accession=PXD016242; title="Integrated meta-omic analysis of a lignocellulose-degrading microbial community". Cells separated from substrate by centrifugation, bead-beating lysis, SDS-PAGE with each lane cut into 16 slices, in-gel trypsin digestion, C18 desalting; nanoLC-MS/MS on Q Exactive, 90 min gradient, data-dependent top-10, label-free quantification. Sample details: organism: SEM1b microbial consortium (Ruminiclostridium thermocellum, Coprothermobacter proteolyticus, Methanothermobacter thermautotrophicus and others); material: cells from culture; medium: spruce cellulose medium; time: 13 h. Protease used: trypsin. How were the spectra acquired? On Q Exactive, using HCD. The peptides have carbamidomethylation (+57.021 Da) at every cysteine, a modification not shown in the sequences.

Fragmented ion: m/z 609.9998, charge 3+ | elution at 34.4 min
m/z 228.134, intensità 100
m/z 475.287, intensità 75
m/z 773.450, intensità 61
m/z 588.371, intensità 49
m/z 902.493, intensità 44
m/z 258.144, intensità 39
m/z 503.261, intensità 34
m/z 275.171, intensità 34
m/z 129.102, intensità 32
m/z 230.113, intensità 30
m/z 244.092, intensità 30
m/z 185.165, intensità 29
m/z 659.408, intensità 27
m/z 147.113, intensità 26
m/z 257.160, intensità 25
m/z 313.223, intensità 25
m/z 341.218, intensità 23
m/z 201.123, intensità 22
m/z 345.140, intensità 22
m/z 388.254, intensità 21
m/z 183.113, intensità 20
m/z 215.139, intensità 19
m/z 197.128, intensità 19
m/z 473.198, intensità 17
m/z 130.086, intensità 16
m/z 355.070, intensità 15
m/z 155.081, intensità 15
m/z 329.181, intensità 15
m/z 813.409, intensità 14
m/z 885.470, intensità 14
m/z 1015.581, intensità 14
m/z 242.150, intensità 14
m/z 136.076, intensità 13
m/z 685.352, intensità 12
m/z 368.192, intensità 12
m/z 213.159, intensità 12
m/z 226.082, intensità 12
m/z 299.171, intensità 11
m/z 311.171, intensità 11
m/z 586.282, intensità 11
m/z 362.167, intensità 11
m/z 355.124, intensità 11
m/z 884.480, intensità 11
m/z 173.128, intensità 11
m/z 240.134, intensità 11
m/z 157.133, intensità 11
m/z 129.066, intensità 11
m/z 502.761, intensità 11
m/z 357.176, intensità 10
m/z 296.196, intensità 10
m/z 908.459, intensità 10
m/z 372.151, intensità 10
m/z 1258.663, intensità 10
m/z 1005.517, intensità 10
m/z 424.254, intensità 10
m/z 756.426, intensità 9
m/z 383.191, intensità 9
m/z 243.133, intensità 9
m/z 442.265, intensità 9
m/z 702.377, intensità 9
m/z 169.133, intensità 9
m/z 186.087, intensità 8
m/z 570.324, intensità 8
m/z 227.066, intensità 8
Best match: AGVITQDQLENALSIQK (confident, 99%)
Mods: none; Elemental formula: C78H134N22O28; Calculated mass: 1826.9738 Da; Error: +2.1 ppm; Share of listed intensity explained: 82%; Cleavages seen: 15 of 16; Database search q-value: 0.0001; Organism: Acetivibrio thermocellus; Residues whose order the peaks leave open: A1-G2
Annotation: 147.113: y1, 275.171: y2, 388.254: y3, 475.287: y4, 588.371: y5, 659.408: y6, 773.450: y7, 902.493: y8, 1015.581: y9, 1258.663: y11, 129.066: b2, 228.134: b3, 341.218: b4, 442.265: b5, 570.324: b6, 685.352: b7, 813.409: b8, 129.102: y1-H2O, 130.086: y1-NH3, 257.160: y2-H2O, 258.144: y2-NH3, 756.426: y7-NH3, 884.480: y8-H2O, 885.470: y8-NH3, 424.254: b5-H2O, 313.223: a4, 173.128: int LS-CO, 183.113: int LS-H2O, 185.165: int VI-CO, 186.087: int NA, 197.128: int IT-H2O, 201.123: int LS, 213.159: int VI, 215.139: int IT, 230.113: int TQ, 242.150: int QL, 243.133: int LE, 244.092: int QD, 299.171: int NAL, 311.171: int SIQ-H2O, 329.181: int SIQ, 345.140: int TQD, 357.176: int DQL, 372.151: int QDQ, 473.198: int TQDQ